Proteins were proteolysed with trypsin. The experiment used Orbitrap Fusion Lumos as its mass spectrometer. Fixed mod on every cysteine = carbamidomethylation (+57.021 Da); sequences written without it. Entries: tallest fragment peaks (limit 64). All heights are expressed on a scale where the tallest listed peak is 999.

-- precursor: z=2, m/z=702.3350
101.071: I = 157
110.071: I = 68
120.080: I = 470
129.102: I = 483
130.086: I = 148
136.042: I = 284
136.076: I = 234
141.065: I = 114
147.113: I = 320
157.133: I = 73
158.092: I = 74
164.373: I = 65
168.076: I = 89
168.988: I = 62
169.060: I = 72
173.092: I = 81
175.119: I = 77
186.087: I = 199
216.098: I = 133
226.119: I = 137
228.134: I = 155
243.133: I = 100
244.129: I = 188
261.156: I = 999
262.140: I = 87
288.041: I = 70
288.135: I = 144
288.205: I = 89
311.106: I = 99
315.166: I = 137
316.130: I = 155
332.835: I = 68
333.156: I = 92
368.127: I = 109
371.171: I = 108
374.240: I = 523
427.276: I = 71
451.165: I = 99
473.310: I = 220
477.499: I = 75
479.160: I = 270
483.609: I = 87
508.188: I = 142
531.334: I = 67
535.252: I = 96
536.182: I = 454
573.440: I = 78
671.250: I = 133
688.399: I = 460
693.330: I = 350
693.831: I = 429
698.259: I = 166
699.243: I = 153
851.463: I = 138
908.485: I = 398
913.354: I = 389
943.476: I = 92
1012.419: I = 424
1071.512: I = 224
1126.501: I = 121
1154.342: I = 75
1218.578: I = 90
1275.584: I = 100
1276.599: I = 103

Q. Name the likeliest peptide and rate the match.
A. QGFM(+31.99)GYSQVINK - 0.90

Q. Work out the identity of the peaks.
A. 101.071 a(1) | 120.080 imm F | 129.102 y(1)-H2O | 130.086 y(1)-NH3 | 136.076 imm Y | 147.113 y(1) | 158.092 a(2) | 168.076 b(2)-H2O | 169.060 b(2)-NH3 | 186.087 b(2) | 216.098 internal SQ | 228.134 internal QV | 244.129 y(2)-NH3 | 261.156 y(2) | 311.106 internal FM(+31.99) | 315.166 internal SQV | 316.130 b(3)-NH3 | 333.156 b(3) | 368.127 internal GFM(+31.99) | 374.240 y(3) | 473.310 y(4) | 479.160 b(4)-NH3 | 536.182 b(5)-NH3 | 688.399 y(6) | 693.330 p-H2O++ | 693.831 p-H2O++ isotope | 698.259 b(6)-H2O | 699.243 b(6)-NH3 | 851.463 y(7) | 908.485 y(8) | 913.354 b(8)-H2O | 1012.419 b(9)-H2O | 1071.512 y(9) | 1218.578 y(10)